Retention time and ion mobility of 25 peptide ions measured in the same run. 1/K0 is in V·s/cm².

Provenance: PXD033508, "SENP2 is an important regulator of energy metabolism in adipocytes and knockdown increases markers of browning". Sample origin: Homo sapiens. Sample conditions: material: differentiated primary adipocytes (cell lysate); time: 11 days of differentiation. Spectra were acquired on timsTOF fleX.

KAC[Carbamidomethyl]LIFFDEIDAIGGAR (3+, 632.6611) RT 66.7 min; 1/K0 = 0.851
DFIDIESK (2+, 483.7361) RT 30.5 min; 1/K0 = 0.805
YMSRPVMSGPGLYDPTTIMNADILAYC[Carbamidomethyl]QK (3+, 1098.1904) RT 66.5 min; 1/K0 = 1.079
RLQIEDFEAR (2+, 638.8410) RT 27.1 min; 1/K0 = 0.924
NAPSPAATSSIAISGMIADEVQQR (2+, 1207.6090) RT 59.6 min; 1/K0 = 1.253
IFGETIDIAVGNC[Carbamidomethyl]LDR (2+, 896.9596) RT 55.7 min; 1/K0 = 1.080
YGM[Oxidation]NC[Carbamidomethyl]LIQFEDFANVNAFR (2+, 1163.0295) RT 73.5 min; 1/K0 = 1.210
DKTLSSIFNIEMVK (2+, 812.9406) RT 57.9 min; 1/K0 = 1.039
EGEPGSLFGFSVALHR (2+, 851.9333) RT 55.3 min; 1/K0 = 1.113
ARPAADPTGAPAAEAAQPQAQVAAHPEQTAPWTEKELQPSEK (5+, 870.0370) RT 24.5 min; 1/K0 = 1.030
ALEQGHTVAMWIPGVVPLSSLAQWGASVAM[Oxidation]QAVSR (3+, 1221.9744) RT 80.4 min; 1/K0 = 1.151
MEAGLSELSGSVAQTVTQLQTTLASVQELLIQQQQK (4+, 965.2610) RT 81.4 min; 1/K0 = 1.092
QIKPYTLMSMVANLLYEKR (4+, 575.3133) RT 79.4 min; 1/K0 = 0.861
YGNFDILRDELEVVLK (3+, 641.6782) RT 79.3 min; 1/K0 = 0.815
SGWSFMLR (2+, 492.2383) RT 52.0 min; 1/K0 = 0.785
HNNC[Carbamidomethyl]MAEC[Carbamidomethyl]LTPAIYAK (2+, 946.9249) RT 28.1 min; 1/K0 = 1.109
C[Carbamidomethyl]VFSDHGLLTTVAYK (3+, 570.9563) RT 40.6 min; 1/K0 = 0.827
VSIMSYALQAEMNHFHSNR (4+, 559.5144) RT 52.4 min; 1/K0 = 0.793
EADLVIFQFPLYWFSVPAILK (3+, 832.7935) RT 81.5 min; 1/K0 = 1.035
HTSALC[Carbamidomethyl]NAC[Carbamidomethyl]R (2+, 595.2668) RT 4.4 min; 1/K0 = 0.865
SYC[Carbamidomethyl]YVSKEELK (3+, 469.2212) RT 11.2 min; 1/K0 = 0.762
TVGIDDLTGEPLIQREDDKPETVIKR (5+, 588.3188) RT 35.4 min; 1/K0 = 0.831
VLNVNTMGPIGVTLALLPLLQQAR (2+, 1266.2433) RT 81.0 min; 1/K0 = 1.361
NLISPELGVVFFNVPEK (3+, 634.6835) RT 77.7 min; 1/K0 = 0.891
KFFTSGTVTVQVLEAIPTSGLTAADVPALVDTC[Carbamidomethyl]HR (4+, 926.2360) RT 76.5 min; 1/K0 = 1.063